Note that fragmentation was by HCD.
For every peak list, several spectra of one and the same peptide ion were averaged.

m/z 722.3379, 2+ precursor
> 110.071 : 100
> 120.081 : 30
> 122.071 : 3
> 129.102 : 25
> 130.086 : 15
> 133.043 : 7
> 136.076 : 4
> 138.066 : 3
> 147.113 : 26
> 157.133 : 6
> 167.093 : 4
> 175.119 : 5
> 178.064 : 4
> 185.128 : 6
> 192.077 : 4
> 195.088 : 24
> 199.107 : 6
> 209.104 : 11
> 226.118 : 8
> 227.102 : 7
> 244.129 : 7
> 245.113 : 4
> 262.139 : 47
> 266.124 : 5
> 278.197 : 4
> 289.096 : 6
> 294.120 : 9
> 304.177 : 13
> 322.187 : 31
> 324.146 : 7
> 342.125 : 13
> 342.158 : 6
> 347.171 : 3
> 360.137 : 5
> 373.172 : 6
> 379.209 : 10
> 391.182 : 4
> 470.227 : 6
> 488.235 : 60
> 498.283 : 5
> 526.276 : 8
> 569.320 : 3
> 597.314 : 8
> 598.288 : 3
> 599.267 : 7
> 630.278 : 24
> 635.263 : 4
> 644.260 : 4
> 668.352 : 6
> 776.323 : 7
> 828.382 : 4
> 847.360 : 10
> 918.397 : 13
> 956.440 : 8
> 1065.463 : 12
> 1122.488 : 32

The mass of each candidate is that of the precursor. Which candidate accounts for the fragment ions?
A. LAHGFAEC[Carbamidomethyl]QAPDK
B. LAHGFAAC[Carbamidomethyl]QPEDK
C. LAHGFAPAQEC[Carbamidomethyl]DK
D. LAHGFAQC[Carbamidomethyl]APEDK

It is B, LAHGFAAC[Carbamidomethyl]QPEDK. Ion types: b and y; matched: 12 for A, 18 for B, 12 for C and 15 for D.

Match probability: 0.99
Identified fragments: 147.113 is y1, 262.139 is y2, 391.182 is y3, 488.235 is y4, 776.323 is y6, 847.360 is y7, 918.397 is y8, 1065.463 is y9, 1122.488 is y10, 630.278 is y11(2+), 185.128 is b2, 322.187 is b3, 379.209 is b4, 526.276 is b5, 597.314 is b6, 668.352 is b7, 828.382 is b8, 956.440 is b9, 129.102 is y1-H2O, 130.086 is y1-NH3, 244.129 is y2-H2O, 245.113 is y2-NH3, 373.172 is y3-H2O, 470.227 is y4-H2O, 598.288 is y5-H2O, 599.267 is y5-NH3, 304.177 is b3-H2O, 157.133 is a2, 498.283 is a5, 569.320 is a6, 167.093 is int HG-CO, 195.088 is int HG, 199.107 is int PE-CO, 209.104 is int AH, 226.118 is int QP, 227.102 is int PE, 266.124 is int AHG, 289.096 is int C[Carbamidomethyl]Q, 342.125 is int PED, 342.158 is int HGF, 347.171 is int GFAA, 360.137 is int AC[Carbamidomethyl]Q, 110.071 is imm H, 120.081 is imm F, 133.043 is imm C(cam)